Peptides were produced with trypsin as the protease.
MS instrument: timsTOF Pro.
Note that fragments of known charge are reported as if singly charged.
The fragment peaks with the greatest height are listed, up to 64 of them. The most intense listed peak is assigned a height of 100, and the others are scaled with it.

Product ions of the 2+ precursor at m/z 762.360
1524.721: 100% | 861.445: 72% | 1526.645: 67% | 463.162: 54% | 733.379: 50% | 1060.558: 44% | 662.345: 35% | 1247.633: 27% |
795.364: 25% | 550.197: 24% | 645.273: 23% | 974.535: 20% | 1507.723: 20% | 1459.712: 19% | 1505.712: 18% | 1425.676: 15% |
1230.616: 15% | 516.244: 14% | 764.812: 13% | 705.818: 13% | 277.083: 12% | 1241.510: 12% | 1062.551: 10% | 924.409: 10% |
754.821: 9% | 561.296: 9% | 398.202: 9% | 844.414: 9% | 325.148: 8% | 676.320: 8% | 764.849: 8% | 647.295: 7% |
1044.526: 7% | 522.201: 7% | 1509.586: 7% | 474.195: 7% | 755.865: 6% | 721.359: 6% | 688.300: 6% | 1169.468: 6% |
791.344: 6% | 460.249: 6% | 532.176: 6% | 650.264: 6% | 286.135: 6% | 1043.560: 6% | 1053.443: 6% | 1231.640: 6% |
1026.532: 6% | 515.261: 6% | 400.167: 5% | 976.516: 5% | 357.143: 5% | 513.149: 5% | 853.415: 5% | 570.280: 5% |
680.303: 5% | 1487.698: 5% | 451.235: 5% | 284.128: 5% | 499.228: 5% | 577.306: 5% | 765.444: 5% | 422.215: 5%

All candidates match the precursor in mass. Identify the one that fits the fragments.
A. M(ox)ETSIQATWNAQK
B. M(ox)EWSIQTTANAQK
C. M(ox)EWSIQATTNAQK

Choice C, M(ox)EWSIQATTNAQK. b and y ions matched: 3 for A, 9 for B and 11 for C.

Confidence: 99%
Fragment matches:
ion	m/z
y4	460.249
y5	561.296
y6	662.345
y7	733.379
y8	861.445
y9	974.535
y11	1247.633
b2	277.083
b3	463.162
b4	550.197
b6	791.344
y8-17	844.414
y8-18^2+	422.215
y10-18	1043.560
y10-17	1044.526
y11-17	1230.616
b4-18	532.176
b5-18	645.273
a4	522.201
WSIQ internal	515.261
EWSI internal	516.244